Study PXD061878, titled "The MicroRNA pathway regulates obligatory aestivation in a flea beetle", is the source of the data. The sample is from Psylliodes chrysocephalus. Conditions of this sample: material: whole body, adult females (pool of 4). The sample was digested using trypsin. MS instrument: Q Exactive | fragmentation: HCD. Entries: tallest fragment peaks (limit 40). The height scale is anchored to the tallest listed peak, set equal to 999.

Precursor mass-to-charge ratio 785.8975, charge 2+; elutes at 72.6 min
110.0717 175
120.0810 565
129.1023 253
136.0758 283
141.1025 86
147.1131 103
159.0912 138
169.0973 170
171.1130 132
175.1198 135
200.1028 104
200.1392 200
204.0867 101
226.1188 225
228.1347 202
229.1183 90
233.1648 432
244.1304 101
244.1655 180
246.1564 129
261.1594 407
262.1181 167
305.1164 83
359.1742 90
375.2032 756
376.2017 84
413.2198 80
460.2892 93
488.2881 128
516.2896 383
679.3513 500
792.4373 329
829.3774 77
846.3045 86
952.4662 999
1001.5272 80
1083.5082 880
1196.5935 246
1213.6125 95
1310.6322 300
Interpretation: LFNLMC(cam)LYGNVAR
Certainty: 0.99
Competing matches: none found
Modified residues: carbamidomethylation on C6
Monoisotopic mass: 1569.7796 Da
Precursor mass error: +0.5 ppm
Matched intensity: 76%
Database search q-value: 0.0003
Protein match: RRM domain-containing protein (PSYICH_LOCUS335, A0A9P0CGZ6)
Peak identities: y(1) (175.12) | y(2) (246.16) | y(5) (516.29) | y(6) (679.35) | y(7) (792.44) | y(8) (952.47) | y(9) (1083.51) | y(10) (1196.59) | y(11) (1310.63) | b(2) (261.16) | b(3) (375.20) | b(4) (488.29) | a(2) (233.16) | a(4) (460.29) | int(VA) (171.11) | int(NL-CO) (200.14) | int(NL) (228.13) | int(FN) (262.12) | int(NLM) (359.17) | Imm-F (120.08) | Imm-Y (136.08)